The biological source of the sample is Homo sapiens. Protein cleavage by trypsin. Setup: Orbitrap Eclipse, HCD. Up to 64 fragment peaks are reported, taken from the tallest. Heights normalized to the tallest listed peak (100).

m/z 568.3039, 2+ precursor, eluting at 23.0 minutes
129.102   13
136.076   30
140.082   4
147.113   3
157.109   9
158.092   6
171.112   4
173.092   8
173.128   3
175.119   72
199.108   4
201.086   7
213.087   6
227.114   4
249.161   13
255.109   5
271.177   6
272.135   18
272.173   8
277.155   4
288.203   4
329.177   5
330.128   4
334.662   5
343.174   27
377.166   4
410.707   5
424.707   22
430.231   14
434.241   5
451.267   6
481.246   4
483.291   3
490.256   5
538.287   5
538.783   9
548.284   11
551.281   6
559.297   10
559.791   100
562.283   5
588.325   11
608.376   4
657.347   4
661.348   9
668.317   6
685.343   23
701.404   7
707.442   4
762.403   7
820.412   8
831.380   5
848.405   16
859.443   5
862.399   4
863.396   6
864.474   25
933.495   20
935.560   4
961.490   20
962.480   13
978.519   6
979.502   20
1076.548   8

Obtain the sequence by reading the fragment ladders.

A neutral mass of 1134.593 Da follows from the precursor at m/z 568.3039 with charge 2+.

For the y series, read from the C-terminus and start from water plus a proton (19.018):
y1 175.119: +156.101 = R
y2 288.203: +113.084 = L/I
y3 451.267: +163.064 = Y
y4 588.325: +137.058 = H
y5 701.404: +113.079 = L/I
y6 864.474: +163.070 = Y
y7 979.502: +115.028 = D
Last y -> MH+ (whole peptide): 156.10 = R

b ladder, starting at 1.007 for a proton, read from the N-terminus:
b2 272.135: +271.128 = possibly D + R (order not shown)
b4 548.284: +276.149 = possibly L/I + Y (order not shown)
b5 685.343: +137.059 = H
b6 848.405: +163.062 = Y
b7 961.490: +113.085 = L/I
Last b ion to whole peptide (MH+, less water): 156.10 = R

The matched peptide is RDYLHYIR, calculated mass 1134.593 Da. The masses do not tell L from I, so that choice is not read from the ladders.

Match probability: 0.99
Fragment annotation: 136.08 is Imm-Y | 157.11 is y1-H2O+ | 158.09 is y1-NH3+ | 175.12 is y1+ | 249.16 is internal YL-CO | 255.11 is b2-NH3+ | 271.18 is y2-NH3+ | 272.14 is b2+ | 277.16 is internal YL | 288.20 is y2+ | 334.66 is b5-NH3++ | 343.17 is b5++ | 424.71 is b6++ | 434.24 is y3-NH3+ | 451.27 is y3+ | 481.25 is b7++ | 490.26 is y7++ | 548.28 is b4+ | 559.30 is precursor-H2O++ | 559.79 is precursor-NH3++ | 588.33 is y4+ | 657.35 is a5+ | 668.32 is b5-NH3+ | 685.34 is b5+ | 701.40 is y5+ | 820.41 is a6+ | 831.38 is b6-NH3+ | 848.41 is b6+ | 864.47 is y6+ | 933.50 is a7+ | 961.49 is b7+ | 962.48 is y7-NH3+ | 979.50 is y7+